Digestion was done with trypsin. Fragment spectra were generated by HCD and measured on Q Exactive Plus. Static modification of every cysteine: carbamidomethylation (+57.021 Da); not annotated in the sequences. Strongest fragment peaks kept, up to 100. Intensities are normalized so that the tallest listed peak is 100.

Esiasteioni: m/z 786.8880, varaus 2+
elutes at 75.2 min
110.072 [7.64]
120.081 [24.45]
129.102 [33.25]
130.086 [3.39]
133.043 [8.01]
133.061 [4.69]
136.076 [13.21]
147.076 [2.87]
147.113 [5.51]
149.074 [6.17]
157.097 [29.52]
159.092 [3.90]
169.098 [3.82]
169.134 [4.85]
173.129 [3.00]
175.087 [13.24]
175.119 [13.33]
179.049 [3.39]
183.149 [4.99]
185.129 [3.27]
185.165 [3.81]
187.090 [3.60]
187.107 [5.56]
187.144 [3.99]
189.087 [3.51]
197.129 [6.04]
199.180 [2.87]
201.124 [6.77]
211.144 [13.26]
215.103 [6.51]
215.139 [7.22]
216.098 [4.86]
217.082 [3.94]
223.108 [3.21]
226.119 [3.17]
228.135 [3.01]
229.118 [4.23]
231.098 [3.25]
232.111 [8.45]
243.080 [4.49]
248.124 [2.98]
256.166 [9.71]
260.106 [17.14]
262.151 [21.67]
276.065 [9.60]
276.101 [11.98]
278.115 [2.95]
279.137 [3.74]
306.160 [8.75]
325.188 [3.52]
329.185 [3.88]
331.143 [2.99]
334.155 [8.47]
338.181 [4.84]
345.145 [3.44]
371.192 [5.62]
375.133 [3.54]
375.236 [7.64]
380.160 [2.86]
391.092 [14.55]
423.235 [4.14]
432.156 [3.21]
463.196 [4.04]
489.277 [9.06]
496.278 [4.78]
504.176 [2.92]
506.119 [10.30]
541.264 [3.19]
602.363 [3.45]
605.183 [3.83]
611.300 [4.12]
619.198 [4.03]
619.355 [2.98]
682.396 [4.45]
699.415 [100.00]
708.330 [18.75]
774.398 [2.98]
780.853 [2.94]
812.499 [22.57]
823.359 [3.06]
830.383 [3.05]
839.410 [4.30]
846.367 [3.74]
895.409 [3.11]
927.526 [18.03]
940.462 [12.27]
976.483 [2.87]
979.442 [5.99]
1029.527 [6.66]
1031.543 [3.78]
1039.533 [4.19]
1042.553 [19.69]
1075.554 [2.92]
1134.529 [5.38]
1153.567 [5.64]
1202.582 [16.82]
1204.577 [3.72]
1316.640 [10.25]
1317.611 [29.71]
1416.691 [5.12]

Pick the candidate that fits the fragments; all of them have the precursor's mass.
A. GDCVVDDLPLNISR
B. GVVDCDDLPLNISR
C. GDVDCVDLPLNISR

GVVDCDDLPLNISR, choice B. The b and y ion matches total 10 for A, 15 for B and 8 for C.

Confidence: 99%
Peak labels: 699.42 -> y6, 129.10 -> a2, 1317.61 -> y11, 157.10 -> b2, 812.50 -> y7, 262.15 -> y2, 1042.55 -> y9, 927.53 -> y8, 1202.58 -> y10, 391.09 -> int DCD, 175.12 -> y1, 211.14 -> int LP, 506.12 -> int DCDD, 256.17 -> b3, 276.07 -> int DC, 489.28 -> y4, 133.04 -> imm C(cam), 375.24 -> y3, 201.12 -> int IS, 215.10 -> int VD, 371.19 -> b4, 187.11 -> int VD-CO, 1416.69 -> y12, 183.15 -> int LP-CO, 229.12 -> int DL, 375.13 -> int VDC, 325.19 -> int PLN, 602.36 -> y5, 228.14 -> int LN, 173.13 -> int IS-CO, 504.18 -> int CDDL